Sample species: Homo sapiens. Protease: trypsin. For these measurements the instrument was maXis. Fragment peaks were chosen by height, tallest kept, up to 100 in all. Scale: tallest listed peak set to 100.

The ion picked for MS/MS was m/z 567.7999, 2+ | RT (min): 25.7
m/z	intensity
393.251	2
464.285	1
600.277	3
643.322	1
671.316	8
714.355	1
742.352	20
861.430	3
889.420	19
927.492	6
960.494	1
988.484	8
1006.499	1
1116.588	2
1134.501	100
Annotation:
393.25	y3 +FVK
464.29	y4 +A
600.28	b6
671.32	b7 +A
742.35	b8 +A
889.42	b9 +F
988.48	b10 +V
643.32	a7
714.36	a8
861.43	a9
960.49	a10
Interpretation: QPSS(-18.01)AFAAFVK
Confidence: 20%
Alternatives: QPS(-18.01)SAFAAFVK 20%; another sequence or form 60%
Neutral mass: 1133.585 Da